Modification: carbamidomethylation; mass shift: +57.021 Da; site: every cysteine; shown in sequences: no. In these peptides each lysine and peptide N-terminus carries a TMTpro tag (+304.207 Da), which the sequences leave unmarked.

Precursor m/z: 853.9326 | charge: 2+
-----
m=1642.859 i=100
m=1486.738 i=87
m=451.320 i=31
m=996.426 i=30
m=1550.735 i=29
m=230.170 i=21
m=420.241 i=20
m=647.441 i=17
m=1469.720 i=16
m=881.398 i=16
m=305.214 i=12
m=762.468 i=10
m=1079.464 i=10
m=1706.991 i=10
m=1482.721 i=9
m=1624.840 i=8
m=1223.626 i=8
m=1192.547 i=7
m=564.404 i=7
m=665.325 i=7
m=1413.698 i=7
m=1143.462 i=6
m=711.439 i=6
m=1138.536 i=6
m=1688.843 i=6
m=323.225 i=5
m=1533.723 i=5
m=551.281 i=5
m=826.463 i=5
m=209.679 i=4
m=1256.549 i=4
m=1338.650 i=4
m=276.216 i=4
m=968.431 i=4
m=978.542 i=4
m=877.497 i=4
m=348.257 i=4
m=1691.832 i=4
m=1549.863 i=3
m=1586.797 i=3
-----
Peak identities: 451.320 (y1) | 564.404 (y2) | 711.439 (y3) | 826.463 (y4) | 420.241 (b1) | 551.281 (b2) | 665.325 (b3) | 881.398 (b5) | 996.426 (b6) | 1143.462 (b7) | 1256.549 (b8) | 647.441 (y3-CH4SO) | 762.468 (y4-CH4SO) | 877.497 (y5-CH4SO) | 978.542 (y6-CH4SO) | 1223.626 (y8-CH4SO) | 1079.464 (b7-CH4SO) | 1192.547 (b8-CH4SO) | 968.431 (a6) | 305.214 (whole tag)
ID: DMNTDDM[Oxidation]IK, near certain
Calculated mass: 1705.8512 Da
Precursor neutral mass: 1705.851 Da
Residues whose order the peaks leave open: T4-D5

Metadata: The sample is from Python bivittatus. Sample conditions: material: heart ventricle tissue; mixed: pooled feeding timepoints (TMT multiplex). Proteins were digested with trypsin. Source instrument: Q Exactive HF-X. The peak lists were processed by MaxQuant, which moves fragments of known charge to their 1+ m/z.